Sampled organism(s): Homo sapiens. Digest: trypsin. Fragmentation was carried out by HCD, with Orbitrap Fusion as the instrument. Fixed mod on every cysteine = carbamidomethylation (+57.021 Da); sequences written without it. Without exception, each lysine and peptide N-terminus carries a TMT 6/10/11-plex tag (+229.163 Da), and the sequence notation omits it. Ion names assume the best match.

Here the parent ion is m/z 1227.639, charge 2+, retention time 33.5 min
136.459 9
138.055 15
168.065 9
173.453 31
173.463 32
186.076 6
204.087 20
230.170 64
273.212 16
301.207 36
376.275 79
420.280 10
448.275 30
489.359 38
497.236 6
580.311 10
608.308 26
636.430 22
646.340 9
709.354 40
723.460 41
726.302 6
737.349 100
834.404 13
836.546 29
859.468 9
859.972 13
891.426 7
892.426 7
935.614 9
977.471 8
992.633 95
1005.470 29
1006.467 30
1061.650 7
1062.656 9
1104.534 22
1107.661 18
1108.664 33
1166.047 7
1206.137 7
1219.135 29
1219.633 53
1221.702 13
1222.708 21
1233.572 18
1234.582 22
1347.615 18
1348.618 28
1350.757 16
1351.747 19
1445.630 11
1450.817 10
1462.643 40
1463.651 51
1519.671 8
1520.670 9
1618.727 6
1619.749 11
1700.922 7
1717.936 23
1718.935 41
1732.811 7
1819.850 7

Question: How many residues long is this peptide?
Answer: It has 18 residues.

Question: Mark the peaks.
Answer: 376.275 = y1 +K, 489.359 = y2 +I, 636.430 = y3 +F, 723.460 = y4 +S, 836.546 = y5 +L, 935.614 = y6 +V, 992.633 = y7 +G, 1107.661 = y8 +N[Deamidated], 1221.702 = y9 +N, 1350.757 = y10 +E, 1717.936 = y14, 859.468 = y14^2, 301.207 = b1 +A, 448.275 = b2 +F, 608.308 = b3 +C, 737.349 = b4 +E, 834.404 = b5 +P, 891.426 = b6 +G, 1005.470 = b7 +N, 1104.534 = b8 +V, 1233.572 = b9 +E, 1347.615 = b10 +N, 1462.643 = b11 +N[Deamidated], 1519.671 = b12 +G, 1618.727 = b13 +V, 1700.922 = y14-NH3, 1445.630 = b11-NH3, 273.212 = a1, 420.280 = a2, 580.311 = a3, 709.354 = a4, 977.471 = a7, 1219.135 = precursor-NH3^2, 497.236 = int PGNVE, 230.170 = tag ion, 859.972 = y14^2 13C, 892.426 = b6 13C, 1006.467 = b7 13C, 1219.633 = precursor-NH3^2 13C, 1234.582 = b9 13C, 1348.618 = b10 13C, 1463.651 = b11 13C, 1520.670 = b12 13C, 1718.935 = y14 13C

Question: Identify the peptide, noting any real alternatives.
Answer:
1. AFCEPGNVENN[Deamidated]GVLSFIK (99%)

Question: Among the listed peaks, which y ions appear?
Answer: y1, y2, y3, y4, y5, y6, y7, y8, y9, y10 and y14.

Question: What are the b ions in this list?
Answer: b1, b2, b3, b4, b5, b6, b7, b8, b9, b10, b11, b12 and b13.